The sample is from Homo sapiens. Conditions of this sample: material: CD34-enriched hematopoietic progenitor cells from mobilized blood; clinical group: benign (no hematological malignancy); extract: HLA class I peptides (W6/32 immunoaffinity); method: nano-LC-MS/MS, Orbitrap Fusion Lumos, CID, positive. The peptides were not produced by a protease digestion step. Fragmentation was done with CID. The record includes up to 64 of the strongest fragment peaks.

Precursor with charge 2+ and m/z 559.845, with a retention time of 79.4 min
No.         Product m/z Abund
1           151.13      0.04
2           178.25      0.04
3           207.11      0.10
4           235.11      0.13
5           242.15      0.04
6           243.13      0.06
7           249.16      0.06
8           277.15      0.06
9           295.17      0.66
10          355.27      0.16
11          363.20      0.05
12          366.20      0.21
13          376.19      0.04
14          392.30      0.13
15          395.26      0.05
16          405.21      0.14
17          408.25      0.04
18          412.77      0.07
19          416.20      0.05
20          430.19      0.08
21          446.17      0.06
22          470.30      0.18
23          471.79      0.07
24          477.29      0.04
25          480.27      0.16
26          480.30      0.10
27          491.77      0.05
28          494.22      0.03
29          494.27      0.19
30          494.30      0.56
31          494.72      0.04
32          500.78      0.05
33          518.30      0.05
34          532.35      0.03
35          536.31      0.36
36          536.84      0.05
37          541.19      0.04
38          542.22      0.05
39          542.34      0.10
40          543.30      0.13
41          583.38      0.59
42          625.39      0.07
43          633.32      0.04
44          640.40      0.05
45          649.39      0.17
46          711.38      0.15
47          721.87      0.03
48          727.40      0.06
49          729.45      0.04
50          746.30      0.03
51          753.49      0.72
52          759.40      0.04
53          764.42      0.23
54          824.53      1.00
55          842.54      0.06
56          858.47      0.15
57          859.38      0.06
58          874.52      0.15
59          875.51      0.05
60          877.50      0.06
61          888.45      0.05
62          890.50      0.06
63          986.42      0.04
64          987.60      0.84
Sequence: KILDIGLAYI
Confidence: secure
Next best: none
Cleavages seen: 8 of 9; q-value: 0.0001; Taxon: Homo sapiens; Neutral mass: 1117.675 Da
Peak assignments:
753.49 → b7+
295.17 → y2+
583.38 → b5+
494.30 → b9++
536.31 → y5+
764.42 → y7+
366.20 → y3+
470.30 → b4+
649.39 → y6+
355.27 → b3+
405.21 → int GLAY
235.11 → int AY
207.11 → int AY-CO
412.77 → b8++
877.50 → y8+
277.15 → y2-H2O+
640.40 → b6+
242.15 → int GLA